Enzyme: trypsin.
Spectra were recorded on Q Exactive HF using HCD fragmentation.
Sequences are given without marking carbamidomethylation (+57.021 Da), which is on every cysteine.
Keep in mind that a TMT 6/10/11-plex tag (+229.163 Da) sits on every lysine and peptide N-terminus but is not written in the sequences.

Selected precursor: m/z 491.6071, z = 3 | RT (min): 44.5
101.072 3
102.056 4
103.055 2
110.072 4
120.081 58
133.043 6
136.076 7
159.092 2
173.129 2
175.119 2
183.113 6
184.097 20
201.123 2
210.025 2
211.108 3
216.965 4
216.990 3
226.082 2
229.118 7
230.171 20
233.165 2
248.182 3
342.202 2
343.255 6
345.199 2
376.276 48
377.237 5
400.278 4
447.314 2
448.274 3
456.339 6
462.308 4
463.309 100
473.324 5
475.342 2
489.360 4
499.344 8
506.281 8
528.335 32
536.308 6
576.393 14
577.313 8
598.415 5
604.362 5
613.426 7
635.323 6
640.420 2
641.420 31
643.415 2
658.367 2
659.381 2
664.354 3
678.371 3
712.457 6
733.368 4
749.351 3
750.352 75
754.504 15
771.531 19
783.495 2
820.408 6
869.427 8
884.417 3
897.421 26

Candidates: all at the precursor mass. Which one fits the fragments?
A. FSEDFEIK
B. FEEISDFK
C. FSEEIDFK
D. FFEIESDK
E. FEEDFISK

The answer is E. Matched b and y ions per candidate: 3 for A, 4 for B, 2 for C, 2 for D and 8 for E.

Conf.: near certain
Peak labels: {"y1": 376.276, "y2": 463.309, "y3": 576.393, "b1": 377.237, "b2": 506.281, "b3": 635.323, "b4": 750.352, "b5": 897.421, "a5": 869.427, "int IS-CO": 173.129, "int IS-H2O": 183.113, "int IS": 201.123, "immonium E": 102.056, "immonium F": 120.081, "cleaved tag": 230.171}